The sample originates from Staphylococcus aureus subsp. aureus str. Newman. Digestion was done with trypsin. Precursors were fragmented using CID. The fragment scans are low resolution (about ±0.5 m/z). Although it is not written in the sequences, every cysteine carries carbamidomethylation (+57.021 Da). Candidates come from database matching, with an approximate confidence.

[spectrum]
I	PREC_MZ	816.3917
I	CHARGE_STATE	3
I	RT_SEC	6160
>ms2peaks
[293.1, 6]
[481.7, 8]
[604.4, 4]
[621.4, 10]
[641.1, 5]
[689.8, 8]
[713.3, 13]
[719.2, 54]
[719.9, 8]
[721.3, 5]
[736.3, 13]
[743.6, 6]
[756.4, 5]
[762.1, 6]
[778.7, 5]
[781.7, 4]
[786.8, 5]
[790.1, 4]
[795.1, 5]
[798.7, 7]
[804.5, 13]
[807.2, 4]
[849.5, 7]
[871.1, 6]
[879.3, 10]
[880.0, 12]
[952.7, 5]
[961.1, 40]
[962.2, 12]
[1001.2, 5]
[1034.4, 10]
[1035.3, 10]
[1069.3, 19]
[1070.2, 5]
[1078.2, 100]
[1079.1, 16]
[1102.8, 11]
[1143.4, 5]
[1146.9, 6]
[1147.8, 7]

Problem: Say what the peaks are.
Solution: 621.4 [y5+], 736.3 [y6+ +D], 849.5 [y7+ +L], 721.3 [y12++], 778.7 [y13++ +D], 879.3 [y15++ +NS], 961.1 [y16++ +Y], 641.1 [y16+++], 1034.4 [y17++ +F], 1078.2 [y18++ +S], 719.2 [y18+++], 762.1 [y19+++ +E], 293.1 [b2+ +YE], 804.5 [b6+], 743.6 [b12++], 1146.9 [b19++], 604.4 [y5-NH3+], 1069.3 [y18-H2O++], 481.7 [y8++ or y12+++]

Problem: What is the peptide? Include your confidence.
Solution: YESFYNSDK[Label:13C(6)15N(2)]LDDILDQGR[Label:13C(6)15N(4)]DK[Label:13C(6)15N(2)] (prob. 0.99)

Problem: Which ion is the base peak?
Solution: The peak at m/z 1078.2 comes from y18++, that is, the last 18 residues (SFYNSDKLDDILDQGRDK), charge 2+.

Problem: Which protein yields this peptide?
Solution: Tryptophan--tRNA ligase (trpS, P67592), residues 288 to 307.

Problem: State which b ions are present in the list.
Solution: b2, b6, b12 and b19.

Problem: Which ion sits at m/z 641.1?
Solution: At m/z 641.1: y16+++, corresponding to the last 16 residues (YNSDKLDDILDQGRDK), charge 3+.